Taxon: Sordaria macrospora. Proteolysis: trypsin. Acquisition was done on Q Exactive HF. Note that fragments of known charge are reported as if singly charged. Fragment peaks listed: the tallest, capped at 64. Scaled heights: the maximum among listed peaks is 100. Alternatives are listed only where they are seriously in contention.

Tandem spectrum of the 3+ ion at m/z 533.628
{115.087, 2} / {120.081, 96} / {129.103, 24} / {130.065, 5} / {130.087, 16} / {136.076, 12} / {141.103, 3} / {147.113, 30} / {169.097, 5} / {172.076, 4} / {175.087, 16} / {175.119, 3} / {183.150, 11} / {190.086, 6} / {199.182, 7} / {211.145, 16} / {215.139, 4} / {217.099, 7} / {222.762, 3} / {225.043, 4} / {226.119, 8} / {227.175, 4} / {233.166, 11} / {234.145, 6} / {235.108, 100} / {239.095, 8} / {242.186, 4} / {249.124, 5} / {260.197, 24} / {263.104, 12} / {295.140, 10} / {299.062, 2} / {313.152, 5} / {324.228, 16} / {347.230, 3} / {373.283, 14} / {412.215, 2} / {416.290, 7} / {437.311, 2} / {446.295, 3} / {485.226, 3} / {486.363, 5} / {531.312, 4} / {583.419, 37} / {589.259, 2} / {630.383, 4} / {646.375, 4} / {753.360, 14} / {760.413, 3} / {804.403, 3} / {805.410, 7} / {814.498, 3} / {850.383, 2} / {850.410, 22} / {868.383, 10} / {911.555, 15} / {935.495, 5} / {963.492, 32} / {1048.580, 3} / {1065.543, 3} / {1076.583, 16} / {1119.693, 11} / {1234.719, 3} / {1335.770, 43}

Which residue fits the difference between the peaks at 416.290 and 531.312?
The peaks are 115.022 apart, matching aspartate (D) with residue mass 115.027.

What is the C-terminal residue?
K, that is, lysine.

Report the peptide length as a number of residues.
The peptide is 15 residues long.

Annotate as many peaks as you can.
y1 (147.113); y2 (260.197); y4 (416.290); y5 (531.312); y6 (630.383); y8 (814.498); y9 (911.555); b5 (589.259); y1-H2O (129.103); y1-NH3 (130.087); y2-H2O (242.186); a2 (249.124); int(PQS-H2O) (295.140); int(PQS) (313.152); imm F (120.081)

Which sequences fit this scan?
#1 FEPQSVPALVDVGLK | strong

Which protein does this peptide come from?
Thiazole biosynthetic enzyme (SMACR_06409, A0A8S8ZIK3), residues 6 to 20.